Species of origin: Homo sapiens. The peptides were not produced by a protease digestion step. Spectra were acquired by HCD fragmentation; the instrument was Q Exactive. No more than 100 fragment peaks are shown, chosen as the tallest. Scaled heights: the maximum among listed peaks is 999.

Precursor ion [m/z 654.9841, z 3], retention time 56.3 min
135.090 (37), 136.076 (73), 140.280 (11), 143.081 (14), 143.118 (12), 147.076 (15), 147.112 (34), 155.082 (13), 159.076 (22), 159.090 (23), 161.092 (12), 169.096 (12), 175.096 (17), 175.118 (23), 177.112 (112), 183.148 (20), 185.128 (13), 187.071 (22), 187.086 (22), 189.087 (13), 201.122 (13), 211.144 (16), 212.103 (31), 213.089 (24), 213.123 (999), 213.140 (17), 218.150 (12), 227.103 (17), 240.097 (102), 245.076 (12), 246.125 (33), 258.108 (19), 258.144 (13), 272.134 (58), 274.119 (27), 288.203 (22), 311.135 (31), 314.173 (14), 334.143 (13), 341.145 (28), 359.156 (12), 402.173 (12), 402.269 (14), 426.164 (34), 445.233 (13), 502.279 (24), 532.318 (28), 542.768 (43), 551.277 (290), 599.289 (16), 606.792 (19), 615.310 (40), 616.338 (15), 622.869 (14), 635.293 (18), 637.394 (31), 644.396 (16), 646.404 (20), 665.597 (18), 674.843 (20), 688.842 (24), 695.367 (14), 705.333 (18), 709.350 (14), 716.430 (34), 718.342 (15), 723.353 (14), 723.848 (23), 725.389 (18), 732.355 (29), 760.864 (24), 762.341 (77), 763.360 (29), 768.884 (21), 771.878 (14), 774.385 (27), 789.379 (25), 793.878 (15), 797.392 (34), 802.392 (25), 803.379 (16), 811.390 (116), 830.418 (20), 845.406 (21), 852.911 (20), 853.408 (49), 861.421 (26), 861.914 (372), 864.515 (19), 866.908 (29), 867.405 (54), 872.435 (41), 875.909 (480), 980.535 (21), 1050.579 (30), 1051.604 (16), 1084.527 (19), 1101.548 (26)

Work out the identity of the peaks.
213.123 [y2+ +PP] | 272.134 [b2+ +RD] | 445.233 [b7++] | 1101.548 [b9+ +PD] | 551.277 [b9++] | 615.310 [b10++ +Q] | 688.842 [b11++ +F] | 732.355 [b12++ +S] | 811.390 [b14++ +TG] | 875.909 [b15++ +E] | 872.435 [b7-NH3+] | 1084.527 [b9-NH3+] | 542.768 [b9-NH3++] | 606.792 [b10-NH3++] | 723.353 [b12-H2O++] | 723.848 [b12-NH3++] | 802.392 [b14-H2O++] | 866.908 [b15-H2O++] | 867.405 [b15-NH3++] | 159.076 [internal-TG] | 161.092 [internal-ST-CO] | 187.071 [internal-GE] | 189.087 [internal-ST] | 213.089 [internal-PD] | 227.103 [internal-EP] | 341.145 [internal-PDQ]

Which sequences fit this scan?
RDLNRSFPDQFSTGEPP
Match probability: 99%

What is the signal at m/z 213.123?
For m/z 213.123, the assignment is y2+: the last 2 residues (PP), charge 1+.

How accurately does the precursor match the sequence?
Error in ppm: +3.7 (calculated m/z 654.9817).